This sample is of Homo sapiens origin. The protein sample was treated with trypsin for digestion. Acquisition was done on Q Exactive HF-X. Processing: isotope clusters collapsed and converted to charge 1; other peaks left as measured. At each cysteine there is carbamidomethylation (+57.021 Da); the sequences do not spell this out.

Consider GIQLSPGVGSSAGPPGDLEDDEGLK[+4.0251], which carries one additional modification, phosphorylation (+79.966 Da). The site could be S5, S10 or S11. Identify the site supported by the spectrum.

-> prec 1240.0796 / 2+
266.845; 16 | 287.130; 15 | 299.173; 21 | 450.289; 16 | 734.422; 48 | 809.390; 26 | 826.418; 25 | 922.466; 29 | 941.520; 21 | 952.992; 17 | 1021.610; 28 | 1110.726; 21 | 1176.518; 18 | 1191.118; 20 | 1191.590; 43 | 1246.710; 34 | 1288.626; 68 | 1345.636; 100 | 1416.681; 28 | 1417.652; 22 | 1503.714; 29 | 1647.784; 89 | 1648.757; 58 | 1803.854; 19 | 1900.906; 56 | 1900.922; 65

y17 at 1647.784, y19 at 1803.854 and y20 at 1900.906 can be explained by S5 but not by S10. S5 accounts for y15 at 1503.714, y17 at 1647.784 and y20 at 1900.906, which S11 cannot do. S5 is the modified position, so the peptide reads GIQLS[+79.9663]PGVGSSAGPPGDLEDDEGLK[+4.0251].

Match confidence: 99%
Peak labels: y4 at 450.289, y7 at 809.390, y8 at 922.466, y11 at 1191.590, y12 at 1288.626, y13 at 1345.636, y14 at 1416.681, y15 at 1503.714, y17 at 1647.784, y19 at 1803.854, y20 at 1900.906, b3 at 299.173, b8-H3PO4 at 734.422